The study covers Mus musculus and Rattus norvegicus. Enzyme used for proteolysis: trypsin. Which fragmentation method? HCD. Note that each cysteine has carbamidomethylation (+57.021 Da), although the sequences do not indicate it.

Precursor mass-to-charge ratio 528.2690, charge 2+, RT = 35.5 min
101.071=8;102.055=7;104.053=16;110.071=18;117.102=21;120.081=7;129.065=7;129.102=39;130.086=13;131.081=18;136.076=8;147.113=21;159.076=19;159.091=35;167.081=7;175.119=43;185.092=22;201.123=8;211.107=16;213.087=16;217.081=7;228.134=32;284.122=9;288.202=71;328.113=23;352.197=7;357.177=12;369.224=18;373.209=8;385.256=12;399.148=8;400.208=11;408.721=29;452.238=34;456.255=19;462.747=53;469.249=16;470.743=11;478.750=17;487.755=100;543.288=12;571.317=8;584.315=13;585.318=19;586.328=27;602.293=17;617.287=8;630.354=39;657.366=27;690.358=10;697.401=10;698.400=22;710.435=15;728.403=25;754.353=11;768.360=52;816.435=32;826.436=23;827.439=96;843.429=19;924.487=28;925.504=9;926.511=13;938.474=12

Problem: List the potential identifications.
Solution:
* MPENPKSPR, almost certain, 98%

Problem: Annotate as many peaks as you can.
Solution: immonium E at 102.055, immonium M at 104.053, y1 at 175.119, y8++ at 462.747, y6 at 698.400, y7 at 827.439, y8 at 924.487, y8 isotope at 925.504
Probable second peptide in the scan: DPDAANSPIR (2+), giving b2 at 213.087, y2 at 288.202, b3 at 328.113, y3 at 385.256, b4 at 399.148, y5 at 586.328, y6 at 657.366, y7 at 728.403, y8 at 843.429